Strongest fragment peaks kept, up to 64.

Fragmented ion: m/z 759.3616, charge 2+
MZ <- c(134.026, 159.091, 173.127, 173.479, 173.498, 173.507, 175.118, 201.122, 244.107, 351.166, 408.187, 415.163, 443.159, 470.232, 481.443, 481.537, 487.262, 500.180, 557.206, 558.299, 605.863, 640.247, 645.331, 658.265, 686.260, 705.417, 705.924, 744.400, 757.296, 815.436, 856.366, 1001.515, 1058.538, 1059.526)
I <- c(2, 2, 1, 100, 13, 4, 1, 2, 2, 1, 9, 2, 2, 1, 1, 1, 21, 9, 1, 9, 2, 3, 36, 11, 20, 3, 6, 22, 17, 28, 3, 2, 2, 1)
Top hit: QLGC(cm)GWAVSAPGSAR
How sure: 99%
Chemical formula: C64H100N20O21S; Matched intensity: 52%; Backbone bonds with an ion: 8 of 14; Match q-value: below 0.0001; Precursor neutral mass: 1516.709 Da; Order taken from the database: Q1-C4, P11-A14
Assigned peaks: 645.331 -> y7+ | 815.436 -> y9+ | 744.400 -> y8+ | 487.262 -> y5+ | 686.260 -> b6-NH3+ | 757.296 -> b7-NH3+ | 558.299 -> y6+ | 500.180 -> b5-NH3+ | 856.366 -> b8-NH3+ | 1001.515 -> y10+ | 1058.538 -> y11+ | 244.107 -> internal GW | 443.159 -> b4-NH3+ | 159.091 -> immonium W | 470.232 -> y5-NH3+ | 175.118 -> y1+

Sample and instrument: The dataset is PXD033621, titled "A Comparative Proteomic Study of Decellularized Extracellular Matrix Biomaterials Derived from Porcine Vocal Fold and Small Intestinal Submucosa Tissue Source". Sample species: Sus scrofa. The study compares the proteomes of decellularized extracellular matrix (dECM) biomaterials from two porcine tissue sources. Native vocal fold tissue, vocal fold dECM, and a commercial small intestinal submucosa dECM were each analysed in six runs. Sample details: material: vocal fold; treatment: native (not decellularized). The proteins were cleaved with trypsin. Instrument of acquisition: Orbitrap Fusion.